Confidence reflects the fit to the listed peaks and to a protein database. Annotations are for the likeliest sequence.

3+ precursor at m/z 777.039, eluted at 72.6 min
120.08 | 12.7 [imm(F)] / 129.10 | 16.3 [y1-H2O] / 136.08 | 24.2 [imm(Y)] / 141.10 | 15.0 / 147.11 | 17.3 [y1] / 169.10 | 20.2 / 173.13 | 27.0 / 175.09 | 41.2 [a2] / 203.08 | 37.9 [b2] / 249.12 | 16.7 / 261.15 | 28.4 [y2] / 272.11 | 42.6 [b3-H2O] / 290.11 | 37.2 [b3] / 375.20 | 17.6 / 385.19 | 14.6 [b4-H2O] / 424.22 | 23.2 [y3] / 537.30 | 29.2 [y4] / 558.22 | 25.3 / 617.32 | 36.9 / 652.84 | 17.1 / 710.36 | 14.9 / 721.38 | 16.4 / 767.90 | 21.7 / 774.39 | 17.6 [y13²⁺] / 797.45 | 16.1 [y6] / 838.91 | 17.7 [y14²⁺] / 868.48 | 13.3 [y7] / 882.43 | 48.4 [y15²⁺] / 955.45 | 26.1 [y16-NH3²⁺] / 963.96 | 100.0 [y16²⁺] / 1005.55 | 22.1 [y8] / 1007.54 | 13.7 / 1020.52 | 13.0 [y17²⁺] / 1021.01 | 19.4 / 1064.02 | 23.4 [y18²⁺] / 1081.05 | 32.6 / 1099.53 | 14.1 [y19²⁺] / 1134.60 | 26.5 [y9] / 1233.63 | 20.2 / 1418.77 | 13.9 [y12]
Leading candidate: MASIYSEEGNIEHAFILYNK
How sure: 0.99
Other possibilities: nothing close
Formula: C105H157N25O33S
Calculated mass: 2328.1096 Da
Explained intensity: 68%
Backbone bonds with an ion: 16 of 19
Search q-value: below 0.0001
Measured neutral mass: 2328.095 Da
Order taken from the database: G9-I11, F15-I16

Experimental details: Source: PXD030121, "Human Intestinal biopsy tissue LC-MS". Biological source: Homo sapiens. Experimental condition: material: colon biopsy tissue; clinical group: severe ulcerative colitis; treatment: none (no infliximab history). Proteins were cut into peptides with trypsin. MS/MS on Orbitrap Exploris 480, fragmentation by HCD.